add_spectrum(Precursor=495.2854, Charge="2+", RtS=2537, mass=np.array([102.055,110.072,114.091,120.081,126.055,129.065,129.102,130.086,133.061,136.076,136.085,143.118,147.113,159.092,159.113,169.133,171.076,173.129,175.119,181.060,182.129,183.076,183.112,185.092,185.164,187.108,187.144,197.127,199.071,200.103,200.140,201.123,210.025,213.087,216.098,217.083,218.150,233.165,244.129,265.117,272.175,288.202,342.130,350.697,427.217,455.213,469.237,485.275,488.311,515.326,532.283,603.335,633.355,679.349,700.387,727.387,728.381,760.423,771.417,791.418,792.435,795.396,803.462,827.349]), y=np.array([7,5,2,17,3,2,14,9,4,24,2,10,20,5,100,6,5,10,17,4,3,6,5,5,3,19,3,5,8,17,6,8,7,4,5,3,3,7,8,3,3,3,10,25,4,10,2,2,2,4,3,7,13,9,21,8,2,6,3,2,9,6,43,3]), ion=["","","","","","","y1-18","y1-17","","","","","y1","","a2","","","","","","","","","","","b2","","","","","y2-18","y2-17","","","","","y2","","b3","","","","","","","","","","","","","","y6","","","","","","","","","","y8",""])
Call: SVGINTTVAK
Assignment confidence: almost certain
Theoretical neutral mass: 988.5553 Da
Explained intensity: 41%
Backbone bonds with an ion: 5 of 9
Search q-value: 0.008
Neutral mass: 988.556 Da

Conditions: The proteins were cleaved with trypsin. The instrument in this experiment was Q Exactive HF; ions were fragmented by HCD.